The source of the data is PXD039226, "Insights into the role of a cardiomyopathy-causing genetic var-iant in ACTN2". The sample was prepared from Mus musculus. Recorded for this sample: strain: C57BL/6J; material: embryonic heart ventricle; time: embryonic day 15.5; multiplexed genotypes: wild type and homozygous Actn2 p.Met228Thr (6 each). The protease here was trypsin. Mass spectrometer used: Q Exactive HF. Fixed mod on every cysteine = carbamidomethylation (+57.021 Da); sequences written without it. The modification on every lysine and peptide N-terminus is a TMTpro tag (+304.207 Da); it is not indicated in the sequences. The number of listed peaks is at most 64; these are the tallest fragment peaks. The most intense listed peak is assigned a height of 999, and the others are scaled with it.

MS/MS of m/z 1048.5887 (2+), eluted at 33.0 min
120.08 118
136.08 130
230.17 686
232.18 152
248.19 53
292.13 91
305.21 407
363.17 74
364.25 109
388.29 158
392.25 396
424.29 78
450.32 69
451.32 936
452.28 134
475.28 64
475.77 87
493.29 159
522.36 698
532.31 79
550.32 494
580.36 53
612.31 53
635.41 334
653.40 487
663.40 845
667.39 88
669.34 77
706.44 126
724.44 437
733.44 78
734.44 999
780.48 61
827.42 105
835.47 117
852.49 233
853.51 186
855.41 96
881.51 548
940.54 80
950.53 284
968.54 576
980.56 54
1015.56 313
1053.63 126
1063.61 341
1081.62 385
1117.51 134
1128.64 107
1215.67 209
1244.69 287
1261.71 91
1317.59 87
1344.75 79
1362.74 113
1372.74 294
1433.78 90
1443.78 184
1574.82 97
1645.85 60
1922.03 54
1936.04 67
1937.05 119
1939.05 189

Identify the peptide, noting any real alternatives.
* STGLAFSLYQAMAK - 99%

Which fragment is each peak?
734.44 -> b5, 451.32 -> y1, 663.40 -> b4, 522.36 -> y2, 968.54 -> b7, 881.51 -> b6, 550.32 -> b3, 653.40 -> y3, 724.44 -> y4, 305.21 -> intact tag, 392.25 -> b1, 1081.62 -> b8, 1063.61 -> b8-H2O, 635.41 -> a4, 1015.56 -> y6, 1372.74 -> b10, 1244.69 -> b9, 950.53 -> b7-H2O, 852.49 -> y5, 1215.67 -> y8, 853.51 -> a6, 1443.78 -> b11, 493.29 -> b2, 136.08 -> imm. Y, 1053.63 -> a8, 706.44 -> a5, 120.08 -> imm. F, 835.47 -> y5-NH3, 1362.74 -> y9, 364.25 -> a1, 1128.64 -> y7, 1574.82 -> b12, 292.13 -> internal-YQ, 1433.78 -> y10, 940.54 -> a7, 1344.75 -> a10, 532.31 -> b3-H2O, 363.17 -> internal-YQA, 475.28 -> b2-H2O, 1645.85 -> b13

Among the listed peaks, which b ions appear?
b1, b2, b3, b4, b5, b6, b7, b8, b9, b10, b11, b12 and b13.

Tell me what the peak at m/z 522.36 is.
m/z: 522.36 | Ion: y2 | Description: the last 2 residues (AK), charge 1+

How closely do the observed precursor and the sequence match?
The calculated m/z is 1048.5889, so the error is -0.2 ppm.

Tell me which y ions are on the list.
y1, y2, y3, y4, y5, y6, y7, y8, y9 and y10.